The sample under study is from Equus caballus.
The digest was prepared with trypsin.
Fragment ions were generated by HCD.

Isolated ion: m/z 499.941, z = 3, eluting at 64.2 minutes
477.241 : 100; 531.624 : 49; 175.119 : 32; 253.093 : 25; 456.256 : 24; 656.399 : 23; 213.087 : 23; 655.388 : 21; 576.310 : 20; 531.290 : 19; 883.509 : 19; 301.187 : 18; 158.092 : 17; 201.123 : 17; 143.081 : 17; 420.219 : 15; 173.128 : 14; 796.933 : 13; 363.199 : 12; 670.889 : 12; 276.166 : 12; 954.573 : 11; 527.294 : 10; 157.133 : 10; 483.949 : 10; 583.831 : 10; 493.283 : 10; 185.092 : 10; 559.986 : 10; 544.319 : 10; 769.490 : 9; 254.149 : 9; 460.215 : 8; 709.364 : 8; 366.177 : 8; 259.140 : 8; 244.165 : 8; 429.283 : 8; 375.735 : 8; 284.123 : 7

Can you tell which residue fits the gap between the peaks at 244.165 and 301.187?
A gap of 57.022 fits glycine (G), residue mass 57.021.

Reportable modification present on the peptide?
Nope.

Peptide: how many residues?
The peptide has 14 residues.

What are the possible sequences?
ISMPDANLNLKGPK
Certainty: secure, 99%

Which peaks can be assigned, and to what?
[(173.13, "a2"), (201.12, "b2"), (244.17, "y2"), (301.19, "y3"), (429.28, "y4"), (583.83, "y11(2+)"), (769.49, "y7"), (954.57, "y9")]

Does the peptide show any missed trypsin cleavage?
1 left uncut: after K11.